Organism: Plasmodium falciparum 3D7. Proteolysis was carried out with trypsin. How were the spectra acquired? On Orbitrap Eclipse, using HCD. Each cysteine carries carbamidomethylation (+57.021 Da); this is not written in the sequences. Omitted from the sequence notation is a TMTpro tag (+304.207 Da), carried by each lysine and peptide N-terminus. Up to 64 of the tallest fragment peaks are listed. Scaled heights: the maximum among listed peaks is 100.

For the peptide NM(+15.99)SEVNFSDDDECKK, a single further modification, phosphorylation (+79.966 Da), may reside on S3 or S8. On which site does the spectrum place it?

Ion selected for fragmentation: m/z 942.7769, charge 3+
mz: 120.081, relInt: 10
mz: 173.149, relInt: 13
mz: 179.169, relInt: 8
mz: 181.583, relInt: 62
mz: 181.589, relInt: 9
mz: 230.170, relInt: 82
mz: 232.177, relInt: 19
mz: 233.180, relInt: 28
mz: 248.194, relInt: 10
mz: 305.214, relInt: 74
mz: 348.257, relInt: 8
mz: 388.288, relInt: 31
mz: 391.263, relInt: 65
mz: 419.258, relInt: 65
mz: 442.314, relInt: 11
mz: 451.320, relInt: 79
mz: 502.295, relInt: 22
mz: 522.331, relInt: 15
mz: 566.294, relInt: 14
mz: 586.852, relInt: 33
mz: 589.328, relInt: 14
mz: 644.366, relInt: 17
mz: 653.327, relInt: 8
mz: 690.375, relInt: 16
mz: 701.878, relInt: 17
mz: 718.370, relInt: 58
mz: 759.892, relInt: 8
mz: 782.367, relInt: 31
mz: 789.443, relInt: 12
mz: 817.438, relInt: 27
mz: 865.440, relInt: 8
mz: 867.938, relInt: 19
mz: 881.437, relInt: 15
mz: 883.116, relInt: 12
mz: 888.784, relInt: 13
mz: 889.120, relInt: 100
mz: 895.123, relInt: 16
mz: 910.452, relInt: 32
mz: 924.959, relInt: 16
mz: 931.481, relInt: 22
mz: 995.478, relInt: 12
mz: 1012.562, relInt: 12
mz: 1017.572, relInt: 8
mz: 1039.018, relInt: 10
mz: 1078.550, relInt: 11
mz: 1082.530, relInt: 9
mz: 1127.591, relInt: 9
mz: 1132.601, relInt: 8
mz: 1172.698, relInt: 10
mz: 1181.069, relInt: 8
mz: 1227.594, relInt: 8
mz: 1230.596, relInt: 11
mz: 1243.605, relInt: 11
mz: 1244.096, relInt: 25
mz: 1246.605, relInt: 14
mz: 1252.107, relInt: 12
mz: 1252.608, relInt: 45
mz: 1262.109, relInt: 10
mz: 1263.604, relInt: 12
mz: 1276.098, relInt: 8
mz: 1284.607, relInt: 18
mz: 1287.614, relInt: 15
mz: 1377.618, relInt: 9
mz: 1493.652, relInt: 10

The position is S8, as in NM(+15.99)SEVNFS(+79.97)DDDECKK. Judged by b4 at 782.367, b5 at 881.437 and b6 at 995.478, the fit is to S8 and not to S3.

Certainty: 0.99
Peak annotations:
y1: 451.320
y2²⁺: 442.314
y3²⁺: 522.331
y4: 1172.698
y4²⁺: 586.852
y5²⁺: 644.366
y6²⁺: 701.878
b1: 419.258
b2: 566.294
b3: 653.327
b4: 782.367
b5: 881.437
b6: 995.478
b2-CH4SO: 502.295
b3-CH4SO: 589.328
b4-CH4SO: 718.370
b5-CH4SO: 817.438
b6-CH4SO: 931.481
b7-CH4SO: 1078.550
a1: 391.263
immonium F: 120.081
cleaved tag: 305.214